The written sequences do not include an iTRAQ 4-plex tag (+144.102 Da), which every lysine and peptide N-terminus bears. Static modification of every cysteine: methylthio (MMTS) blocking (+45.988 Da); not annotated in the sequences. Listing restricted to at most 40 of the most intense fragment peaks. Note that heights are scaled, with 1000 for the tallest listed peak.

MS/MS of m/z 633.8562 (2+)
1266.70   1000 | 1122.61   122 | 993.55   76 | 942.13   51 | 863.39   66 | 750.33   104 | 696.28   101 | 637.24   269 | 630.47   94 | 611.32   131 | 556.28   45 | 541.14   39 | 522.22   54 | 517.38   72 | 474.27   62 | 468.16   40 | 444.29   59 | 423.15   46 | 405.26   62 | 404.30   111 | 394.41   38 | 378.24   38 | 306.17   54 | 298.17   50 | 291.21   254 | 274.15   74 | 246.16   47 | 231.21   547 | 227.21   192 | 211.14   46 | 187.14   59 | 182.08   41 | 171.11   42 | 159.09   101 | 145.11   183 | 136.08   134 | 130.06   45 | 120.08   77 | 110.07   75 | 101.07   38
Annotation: {"y1": 291.21, "y2": 404.30, "y3": 517.38, "y4": 630.47, "y7": 993.55, "b1": 274.15, "b2": 423.15, "b3": 522.22, "b4": 637.24, "b5": 750.33, "a1": 246.16, "parent": 1266.70, "whole tag": 145.11}
Suggested sequence: ECVDLLLK
Confidence in the match: 99%
Modifications: only the fixed ones; Error: +0.9 ppm; Intensity explained: 50%; Measured neutral mass: 1265.698 Da

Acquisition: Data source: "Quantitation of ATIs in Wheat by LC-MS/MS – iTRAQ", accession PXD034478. Species in the dataset: Triticum aestivum and Triticum turgidum subsp. durum. The sample: material: wholemeal flour (grain); extract: total extractable protein (50% 1-propanol, Tris-HCl, DTT), tryptic peptides; itraq mix: control cultivar (114, 116) and ATI-silenced line (115, 117). Protease used: trypsin. For these measurements the instrument was Q Exactive HF.